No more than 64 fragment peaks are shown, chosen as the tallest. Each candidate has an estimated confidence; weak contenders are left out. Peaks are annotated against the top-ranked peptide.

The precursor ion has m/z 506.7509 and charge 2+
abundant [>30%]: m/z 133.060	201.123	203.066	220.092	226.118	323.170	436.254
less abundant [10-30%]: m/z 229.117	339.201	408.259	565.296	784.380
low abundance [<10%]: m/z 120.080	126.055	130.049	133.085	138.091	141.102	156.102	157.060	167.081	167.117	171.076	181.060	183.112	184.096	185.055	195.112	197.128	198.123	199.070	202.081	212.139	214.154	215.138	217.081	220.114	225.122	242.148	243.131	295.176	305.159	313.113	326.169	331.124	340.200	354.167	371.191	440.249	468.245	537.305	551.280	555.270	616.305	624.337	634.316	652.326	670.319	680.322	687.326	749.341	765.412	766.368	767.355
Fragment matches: 133.06 is y(1); 220.09 is y(2); 687.33 is y(6); 784.38 is y(7); 229.12 is b(2); 326.17 is b(3); 551.28 is b(5); 202.08 is y(2)-H2O; 203.07 is y(2)-NH3; 331.12 is y(3)-H2O; 766.37 is y(7)-H2O; 767.36 is y(7)-NH3; 201.12 is a(2); 167.12 is int. PP-CO; 195.11 is int. PP; 198.12 is int. PQ-CO; 199.07 is int. ES-H2O; 214.15 is int. QL-CO; 215.14 is int. LE-CO; 217.08 is int. ES; 225.12 is int. LE-H2O; 226.12 is int. PQ; 242.15 is int. QL; 243.13 is int. LE; 323.17 is int. PPQ; 339.20 is int. PQL; 371.19 is int. QLE; 436.25 is int. LPPQ; 468.25 is int. PQLE; 565.30 is int. PPQLE; 652.33 is int. PPQLES
Top hit: DLPPQLESN (firm)
Mods: none; Molecular formula: C43H69N11O17; Cleavages seen: 5 of 8; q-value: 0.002; Peptide ends: one end was not made by the enzyme

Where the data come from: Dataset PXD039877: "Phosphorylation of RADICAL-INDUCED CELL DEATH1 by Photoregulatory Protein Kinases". The sample was taken from Arabidopsis thaliana. Sample conditions: material: recombinant GST-RCD1 protein; treatment: in vitro kinase assay with GST-PPK4; extract: TiO2 phosphopeptide enrichment. Proteins were subjected to digestion with trypsin. Fragmentation by HCD; spectra measured on Q Exactive HF.